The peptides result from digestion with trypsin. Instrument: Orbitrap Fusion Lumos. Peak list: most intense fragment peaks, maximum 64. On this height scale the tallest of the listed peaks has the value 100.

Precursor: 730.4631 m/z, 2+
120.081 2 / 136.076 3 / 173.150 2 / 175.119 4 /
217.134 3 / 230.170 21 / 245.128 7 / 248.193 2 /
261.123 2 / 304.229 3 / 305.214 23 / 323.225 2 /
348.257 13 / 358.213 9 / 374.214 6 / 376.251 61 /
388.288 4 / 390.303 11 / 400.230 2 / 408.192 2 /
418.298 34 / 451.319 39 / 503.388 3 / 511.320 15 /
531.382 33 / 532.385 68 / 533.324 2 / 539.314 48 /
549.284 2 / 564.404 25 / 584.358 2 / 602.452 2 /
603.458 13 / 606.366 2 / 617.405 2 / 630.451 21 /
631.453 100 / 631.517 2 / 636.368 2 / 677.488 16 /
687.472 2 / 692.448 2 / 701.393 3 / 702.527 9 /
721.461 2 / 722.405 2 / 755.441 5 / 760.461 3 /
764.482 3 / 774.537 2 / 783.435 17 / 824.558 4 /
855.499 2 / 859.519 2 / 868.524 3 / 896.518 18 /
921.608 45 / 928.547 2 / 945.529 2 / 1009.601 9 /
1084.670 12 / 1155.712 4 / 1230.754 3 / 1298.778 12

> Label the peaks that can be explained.
376.25 b1
539.31 b2
921.61 y5
451.32 y1
564.40 y2
305.21 intact tag
896.52 b5
783.44 b4
677.49 y3
511.32 a2
348.26 a1
1084.67 y6
1009.60 b6
358.21 int PFL
245.13 int PF
755.44 a4
824.56 y4
136.08 immonium Y
868.52 a5
217.13 int PF-CO
408.19 int YPF
120.08 immonium F
261.12 int YP
636.37 b3
721.46 p-H2O++

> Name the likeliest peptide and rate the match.
1. (tmtpro)-AYPFLLK(tmtpro) 99%

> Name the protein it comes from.
Putative gag-pol protein (gag-pol, A0A346I7J8), residues 379 to 385 (other genes whose proteins hold it: 3).

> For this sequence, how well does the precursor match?
From the calculated m/z, 730.4621, an error of +1.4 ppm follows.

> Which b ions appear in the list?
b1, b2, b3, b4, b5 and b6.

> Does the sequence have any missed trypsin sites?
The peptide contains none.